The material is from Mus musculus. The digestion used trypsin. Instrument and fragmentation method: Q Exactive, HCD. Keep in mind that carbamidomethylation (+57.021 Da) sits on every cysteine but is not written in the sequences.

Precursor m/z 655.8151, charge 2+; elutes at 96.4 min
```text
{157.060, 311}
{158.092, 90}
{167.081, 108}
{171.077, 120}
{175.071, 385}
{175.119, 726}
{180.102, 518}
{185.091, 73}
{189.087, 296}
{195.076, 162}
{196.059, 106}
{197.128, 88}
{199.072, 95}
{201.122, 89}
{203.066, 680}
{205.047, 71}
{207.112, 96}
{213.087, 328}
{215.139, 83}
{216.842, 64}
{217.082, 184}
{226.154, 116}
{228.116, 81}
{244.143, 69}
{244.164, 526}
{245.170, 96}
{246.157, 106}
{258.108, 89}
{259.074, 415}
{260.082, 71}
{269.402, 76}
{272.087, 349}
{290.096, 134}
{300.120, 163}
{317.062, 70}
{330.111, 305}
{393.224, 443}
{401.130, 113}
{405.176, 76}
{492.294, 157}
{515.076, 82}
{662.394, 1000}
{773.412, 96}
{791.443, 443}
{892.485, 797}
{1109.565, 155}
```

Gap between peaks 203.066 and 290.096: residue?
The interval measures 87.030 and matches serine (S), residue mass 87.032.

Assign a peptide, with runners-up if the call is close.
SDSETEGLVFAR
Confidence in the match: almost certain, 99%

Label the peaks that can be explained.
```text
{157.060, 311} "?"
{158.092, 90} "y1-NH3"
{167.081, 108} "?"
{171.077, 120} "?"
{175.071, 385} "a2"
{175.119, 726} "y1"
{180.102, 518} "?"
{185.091, 73} "?"
{189.087, 296} "int(SE-CO)"
{195.076, 162} "?"
{196.059, 106} "?"
{197.128, 88} "?"
{199.072, 95} "int(SE-H2O)"
{201.122, 89} "?"
{203.066, 680} "b2"
{205.047, 71} "?"
{207.112, 96} "?"
{213.087, 328} "?"
{215.139, 83} "?"
{216.842, 64} "?"
{217.082, 184} "int(SE)"
{226.154, 116} "?"
{228.116, 81} "?"
{244.143, 69} "?"
{244.164, 526} "?"
{245.170, 96} "?"
{246.157, 106} "y2"
{258.108, 89} "?"
{259.074, 415} "?"
{260.082, 71} "?"
{269.402, 76} "?"
{272.087, 349} "b3-H2O"
{290.096, 134} "b3"
{300.120, 163} "?"
{317.062, 70} "?"
{330.111, 305} "?"
{393.224, 443} "y3"
{401.130, 113} "b4-H2O"
{405.176, 76} "?"
{492.294, 157} "y4"
{515.076, 82} "?"
{662.394, 1000} "y6"
{773.412, 96} "?"
{791.443, 443} "y7"
{892.485, 797} "y8"
{1109.565, 155} "?"
```

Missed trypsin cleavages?
No missed sites.

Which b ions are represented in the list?
b2 and b3.

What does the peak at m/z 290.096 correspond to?
The signal at m/z 290.096 corresponds to b3, namely the first 3 residues (SDS), charge 1+.

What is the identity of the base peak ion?
You are looking at y6 at m/z 662.394, which corresponds to the last 6 residues (GLVFAR), charge 1+.